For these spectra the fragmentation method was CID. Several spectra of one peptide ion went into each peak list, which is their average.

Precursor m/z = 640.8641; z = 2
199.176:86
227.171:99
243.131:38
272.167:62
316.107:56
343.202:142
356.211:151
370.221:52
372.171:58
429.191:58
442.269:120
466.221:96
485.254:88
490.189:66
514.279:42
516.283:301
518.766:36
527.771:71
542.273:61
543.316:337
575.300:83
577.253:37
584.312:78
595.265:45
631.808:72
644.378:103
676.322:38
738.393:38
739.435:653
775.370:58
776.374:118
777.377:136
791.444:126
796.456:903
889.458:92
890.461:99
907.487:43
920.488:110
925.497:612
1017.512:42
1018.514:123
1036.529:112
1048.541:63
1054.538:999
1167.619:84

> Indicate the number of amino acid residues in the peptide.
Its length is 12 residues.

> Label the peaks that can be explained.
1054.538 y10 | 796.456 y8 | 739.435 y7 | 925.497 y9 | 543.316 y5 | 356.211 b3 | 343.202 y3 | 442.269 y4 | 1036.529 y10-H2O | 920.488 b9-H2O | 227.171 b2 | 485.254 b4 | 199.176 a2 | 1167.619 y11 | 584.312 y11++ | 527.771 y10++ | 272.167 y2 | 542.273 b5 | 429.191 internal-IEEG | 372.171 internal-IEE | 316.107 internal-EEG | 370.221 y7++ | 907.487 y9-H2O | 514.279 a5 | 738.393 b7 | 243.131 internal-IE | 518.766 y10-H2O++

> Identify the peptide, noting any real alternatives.
IIEEGPVTVAPR (prob. 99%)

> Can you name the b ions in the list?
b2, b3, b4, b5 and b7.

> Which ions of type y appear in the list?
y2, y3, y4, y5, y7, y8, y9, y10 and y11.

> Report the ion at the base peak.
At m/z 1054.538 the ion is y10, which denotes the last 10 residues (EEGPVTVAPR), charge 1+.